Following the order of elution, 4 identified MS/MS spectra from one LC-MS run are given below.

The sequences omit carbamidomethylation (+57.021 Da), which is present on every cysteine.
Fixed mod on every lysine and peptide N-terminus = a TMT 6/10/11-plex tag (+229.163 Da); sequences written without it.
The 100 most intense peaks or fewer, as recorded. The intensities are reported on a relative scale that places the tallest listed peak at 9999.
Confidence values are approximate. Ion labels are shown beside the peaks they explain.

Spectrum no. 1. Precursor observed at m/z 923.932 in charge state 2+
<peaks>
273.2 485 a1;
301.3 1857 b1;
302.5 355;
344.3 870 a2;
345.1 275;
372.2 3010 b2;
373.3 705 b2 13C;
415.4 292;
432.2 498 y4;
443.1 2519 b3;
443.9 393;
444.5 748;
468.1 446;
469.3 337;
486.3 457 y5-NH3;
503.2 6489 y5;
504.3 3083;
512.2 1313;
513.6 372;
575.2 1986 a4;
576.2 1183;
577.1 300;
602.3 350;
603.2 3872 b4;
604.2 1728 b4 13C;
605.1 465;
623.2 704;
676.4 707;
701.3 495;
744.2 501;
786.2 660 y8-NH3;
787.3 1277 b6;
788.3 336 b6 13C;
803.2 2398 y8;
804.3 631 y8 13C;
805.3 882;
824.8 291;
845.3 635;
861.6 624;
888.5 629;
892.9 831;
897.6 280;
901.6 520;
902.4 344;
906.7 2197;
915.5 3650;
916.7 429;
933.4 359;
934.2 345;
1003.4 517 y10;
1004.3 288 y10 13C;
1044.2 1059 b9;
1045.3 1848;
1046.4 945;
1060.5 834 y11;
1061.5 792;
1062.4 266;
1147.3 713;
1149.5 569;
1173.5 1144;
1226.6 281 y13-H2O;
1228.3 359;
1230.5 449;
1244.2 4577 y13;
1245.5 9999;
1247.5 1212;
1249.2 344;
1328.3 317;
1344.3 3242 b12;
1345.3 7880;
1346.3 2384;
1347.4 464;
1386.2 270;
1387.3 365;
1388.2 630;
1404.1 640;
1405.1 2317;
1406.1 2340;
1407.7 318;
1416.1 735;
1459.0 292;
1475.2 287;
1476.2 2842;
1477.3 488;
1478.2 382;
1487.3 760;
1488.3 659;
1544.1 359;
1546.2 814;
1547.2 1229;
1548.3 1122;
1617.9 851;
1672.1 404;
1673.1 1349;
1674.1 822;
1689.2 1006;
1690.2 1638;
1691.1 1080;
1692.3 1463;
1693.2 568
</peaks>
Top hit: AAACPSGAEQGDAAGER 0.99
Elemental formula: C70[13C]4H120N23[15N]O29S; Theoretical neutral mass: 1845.8478 Da; Share of listed intensity explained: 34%; Source protein: Neuronal pentraxin receptor (Nptxr, Q99J85); Residues the ladder does not order: P5-S6, A8-E9, Q10-D12, A14-R17

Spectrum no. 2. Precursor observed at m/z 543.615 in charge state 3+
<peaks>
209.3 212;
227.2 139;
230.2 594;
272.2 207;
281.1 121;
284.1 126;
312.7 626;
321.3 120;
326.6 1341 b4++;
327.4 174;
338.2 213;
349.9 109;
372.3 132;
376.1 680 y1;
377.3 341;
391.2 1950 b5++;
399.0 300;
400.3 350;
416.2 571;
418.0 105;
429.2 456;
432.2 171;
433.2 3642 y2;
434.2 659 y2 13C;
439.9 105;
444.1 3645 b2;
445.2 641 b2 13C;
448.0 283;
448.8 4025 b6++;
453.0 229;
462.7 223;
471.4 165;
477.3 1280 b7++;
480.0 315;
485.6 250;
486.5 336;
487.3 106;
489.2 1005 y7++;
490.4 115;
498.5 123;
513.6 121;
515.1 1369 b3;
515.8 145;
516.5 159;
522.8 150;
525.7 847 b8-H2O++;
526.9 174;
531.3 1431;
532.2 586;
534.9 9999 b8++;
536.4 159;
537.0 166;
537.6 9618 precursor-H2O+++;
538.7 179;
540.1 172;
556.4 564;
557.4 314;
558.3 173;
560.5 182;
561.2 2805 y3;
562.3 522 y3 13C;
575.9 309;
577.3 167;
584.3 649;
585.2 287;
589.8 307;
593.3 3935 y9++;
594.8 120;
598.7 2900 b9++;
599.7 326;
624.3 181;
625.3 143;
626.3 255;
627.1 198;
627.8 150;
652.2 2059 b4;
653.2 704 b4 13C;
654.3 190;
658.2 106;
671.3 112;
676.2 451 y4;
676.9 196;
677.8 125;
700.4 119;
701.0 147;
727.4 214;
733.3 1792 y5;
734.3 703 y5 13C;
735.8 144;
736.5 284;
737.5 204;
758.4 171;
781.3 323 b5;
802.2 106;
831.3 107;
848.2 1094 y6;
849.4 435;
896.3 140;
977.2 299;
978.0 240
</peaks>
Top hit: VDAHEN[+0.9840]GDQGK 0.99
Elemental formula: C62[13C]8H111N17[15N]2O25; Theoretical neutral mass: 1627.8208 Da; Share of listed intensity explained: 76%; Source protein: Chloride intracellular channel protein 6 (Clic6, Q8BHB9); Residues the ladder does not order: V1-D2

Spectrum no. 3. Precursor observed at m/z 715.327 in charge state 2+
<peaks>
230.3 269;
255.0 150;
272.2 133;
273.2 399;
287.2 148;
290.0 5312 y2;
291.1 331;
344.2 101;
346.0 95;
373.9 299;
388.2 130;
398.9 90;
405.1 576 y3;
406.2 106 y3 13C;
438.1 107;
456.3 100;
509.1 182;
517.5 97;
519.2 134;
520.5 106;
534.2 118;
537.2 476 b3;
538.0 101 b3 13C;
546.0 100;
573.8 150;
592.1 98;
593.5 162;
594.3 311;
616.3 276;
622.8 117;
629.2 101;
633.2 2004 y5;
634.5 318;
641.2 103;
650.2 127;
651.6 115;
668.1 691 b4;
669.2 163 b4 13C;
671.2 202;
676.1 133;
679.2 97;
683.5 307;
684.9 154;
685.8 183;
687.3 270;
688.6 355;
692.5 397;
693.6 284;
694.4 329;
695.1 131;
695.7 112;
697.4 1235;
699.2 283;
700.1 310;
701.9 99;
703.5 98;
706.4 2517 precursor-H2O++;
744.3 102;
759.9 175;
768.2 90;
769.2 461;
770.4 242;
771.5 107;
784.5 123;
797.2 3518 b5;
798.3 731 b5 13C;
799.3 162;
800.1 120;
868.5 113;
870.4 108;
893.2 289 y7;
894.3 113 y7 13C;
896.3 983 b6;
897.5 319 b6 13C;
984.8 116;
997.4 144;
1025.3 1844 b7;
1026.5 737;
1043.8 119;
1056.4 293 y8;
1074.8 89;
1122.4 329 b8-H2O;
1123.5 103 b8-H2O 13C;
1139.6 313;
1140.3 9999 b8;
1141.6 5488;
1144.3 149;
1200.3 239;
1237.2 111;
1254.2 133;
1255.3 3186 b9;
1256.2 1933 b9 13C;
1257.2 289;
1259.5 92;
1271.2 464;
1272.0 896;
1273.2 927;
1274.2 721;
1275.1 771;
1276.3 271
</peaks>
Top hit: GSYMEVEDN[+0.9840]R 0.99
Elemental formula: C56[13C]4H93N14[15N]O23S; Theoretical neutral mass: 1428.6394 Da; Share of listed intensity explained: 60%; Residues the ladder does not order: G1-S2

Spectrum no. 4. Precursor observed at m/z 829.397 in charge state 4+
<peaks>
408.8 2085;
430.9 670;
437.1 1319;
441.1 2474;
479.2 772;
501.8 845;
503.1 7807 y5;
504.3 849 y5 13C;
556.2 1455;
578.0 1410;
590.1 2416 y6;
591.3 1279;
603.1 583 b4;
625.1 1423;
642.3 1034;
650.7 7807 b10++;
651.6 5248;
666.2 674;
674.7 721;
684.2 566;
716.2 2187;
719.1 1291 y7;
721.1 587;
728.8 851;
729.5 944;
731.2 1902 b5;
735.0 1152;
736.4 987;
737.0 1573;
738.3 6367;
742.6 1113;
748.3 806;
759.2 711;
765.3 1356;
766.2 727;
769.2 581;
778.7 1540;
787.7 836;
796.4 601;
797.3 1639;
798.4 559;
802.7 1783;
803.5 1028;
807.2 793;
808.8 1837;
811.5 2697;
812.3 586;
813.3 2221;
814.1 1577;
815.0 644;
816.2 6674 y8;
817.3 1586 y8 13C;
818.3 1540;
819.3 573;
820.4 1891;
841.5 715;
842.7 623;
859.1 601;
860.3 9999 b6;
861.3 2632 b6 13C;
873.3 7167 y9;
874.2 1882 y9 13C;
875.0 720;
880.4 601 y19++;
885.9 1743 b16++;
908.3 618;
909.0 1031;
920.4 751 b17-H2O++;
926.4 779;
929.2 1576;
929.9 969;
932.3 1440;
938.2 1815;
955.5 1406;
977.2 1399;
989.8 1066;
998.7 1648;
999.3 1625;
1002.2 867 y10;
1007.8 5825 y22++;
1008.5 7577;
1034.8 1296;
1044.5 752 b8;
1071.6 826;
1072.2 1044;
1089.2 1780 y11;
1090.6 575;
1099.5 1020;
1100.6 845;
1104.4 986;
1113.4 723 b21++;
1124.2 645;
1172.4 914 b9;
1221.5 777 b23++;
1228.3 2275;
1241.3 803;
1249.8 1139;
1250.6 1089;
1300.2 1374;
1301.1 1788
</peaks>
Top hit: ANSTQEPSQQPASSGASPLSASEGPESPGSSR 0.99
Elemental formula: C131[13C]4H217N40[15N]O56; Theoretical neutral mass: 3313.5497 Da; Share of listed intensity explained: 39%; Source protein: PDZ and LIM domain protein 5 (Pdlim5, Q8CI51); Residues the ladder does not order: A1-T4, P7-S8, P11-S13, S14-A16, S17-A21, P28-R32

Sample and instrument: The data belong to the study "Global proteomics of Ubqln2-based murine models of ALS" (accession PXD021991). Species listed for the study: Homo sapiens and Mus musculus. The study asks how loss or mutation of the proteasome shuttle UBQLN2, linked to familial ALS/FTD, changes the proteome of mouse neural tissue. This dataset is one TMT10-plex of hippocampus from Ubqln2 knockout and wild-type littermate male mice. It was split into 12 high-pH reversed-phase fractions, each analysed by SPS-MS3. Sample details: material: hippocampus; tmt channels: Ubqln2 knockout and wild type littermates mixed; method: TMT10-plex SPS-MS3, Orbitrap Fusion; fraction: 5. The digestion used trypsin. Fragmentation | CID. Fragment m/z values are accurate only to about 0.5.